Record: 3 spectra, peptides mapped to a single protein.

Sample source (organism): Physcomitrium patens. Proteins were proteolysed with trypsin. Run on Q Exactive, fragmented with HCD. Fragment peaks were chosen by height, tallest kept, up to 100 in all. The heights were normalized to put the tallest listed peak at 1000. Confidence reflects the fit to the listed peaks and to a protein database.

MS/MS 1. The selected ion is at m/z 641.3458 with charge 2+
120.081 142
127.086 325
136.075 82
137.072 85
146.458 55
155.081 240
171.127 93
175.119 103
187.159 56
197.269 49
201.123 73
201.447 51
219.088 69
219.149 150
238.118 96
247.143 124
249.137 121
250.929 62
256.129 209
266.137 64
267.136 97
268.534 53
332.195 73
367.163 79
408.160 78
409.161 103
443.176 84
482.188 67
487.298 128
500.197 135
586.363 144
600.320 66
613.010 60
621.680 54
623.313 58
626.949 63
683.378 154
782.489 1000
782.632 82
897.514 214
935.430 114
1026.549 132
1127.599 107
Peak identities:
ion	m/z
y7	782.489
a2	127.086
b2	155.081
y8	897.514
b3	256.129
y5	586.363
b5	500.197
y9	1026.549
y4	487.298
y10	1127.599
y1	175.119
b3-H2O	238.118
b2-H2O	137.072
int(PTED)	443.176
b4-H2O	367.163
b5-H2O	482.188
Rank 1: GPTEDPVVAQLR (99%)

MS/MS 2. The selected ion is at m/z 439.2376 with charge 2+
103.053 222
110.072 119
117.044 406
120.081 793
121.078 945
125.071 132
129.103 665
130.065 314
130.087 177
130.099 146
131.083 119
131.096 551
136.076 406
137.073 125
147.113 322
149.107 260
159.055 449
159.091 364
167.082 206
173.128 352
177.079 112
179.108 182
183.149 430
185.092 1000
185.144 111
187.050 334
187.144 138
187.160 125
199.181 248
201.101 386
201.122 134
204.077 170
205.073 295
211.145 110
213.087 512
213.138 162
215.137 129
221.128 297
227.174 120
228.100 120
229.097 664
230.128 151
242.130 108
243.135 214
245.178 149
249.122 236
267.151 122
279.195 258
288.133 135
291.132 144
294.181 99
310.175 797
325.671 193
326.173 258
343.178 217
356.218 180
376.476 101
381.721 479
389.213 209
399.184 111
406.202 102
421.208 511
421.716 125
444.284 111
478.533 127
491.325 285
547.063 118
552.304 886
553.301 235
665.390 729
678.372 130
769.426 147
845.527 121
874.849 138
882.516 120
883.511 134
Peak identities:
ion	m/z
a2	185.092
y4	552.304
y2	310.175
y5	665.390
y1-H2O	129.103
b2	213.087
y3-H2O	421.208
y6^2	381.721
imm. Y	136.076
y1	147.113
b3	326.173
int(LIE)	356.218
y1-NH3	130.087
Rank 1: DPLIEYK (98%)

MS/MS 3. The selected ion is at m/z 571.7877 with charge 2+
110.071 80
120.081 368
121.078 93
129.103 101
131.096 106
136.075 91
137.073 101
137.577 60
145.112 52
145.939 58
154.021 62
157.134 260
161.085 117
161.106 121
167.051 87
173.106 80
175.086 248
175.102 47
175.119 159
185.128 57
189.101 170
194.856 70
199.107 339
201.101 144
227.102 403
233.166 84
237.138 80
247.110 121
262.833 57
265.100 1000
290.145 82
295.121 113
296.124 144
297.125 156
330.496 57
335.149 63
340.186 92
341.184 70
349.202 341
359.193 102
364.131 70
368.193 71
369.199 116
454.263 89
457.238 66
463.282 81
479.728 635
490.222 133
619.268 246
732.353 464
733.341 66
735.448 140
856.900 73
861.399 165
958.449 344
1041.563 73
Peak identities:
ion	m/z
y8^2	479.728
y6	732.353
y8	958.449
a2	157.134
y5	619.268
y7	861.399
y1	175.119
y4	490.222
int(LPE)	340.186
y2	290.145
b2	185.128
Rank 1: ALPELEAEDR (99%)

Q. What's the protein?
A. Protein translocase subunit SecA (LOC112273257, A0A2K1IU82).

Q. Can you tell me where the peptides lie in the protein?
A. ALPELEAEDR (724-733), GPTEDPVVAQLR (741-752), DPLIEYK (1025-1031).

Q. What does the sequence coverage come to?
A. 3% of the protein: 29 of 1086 residues.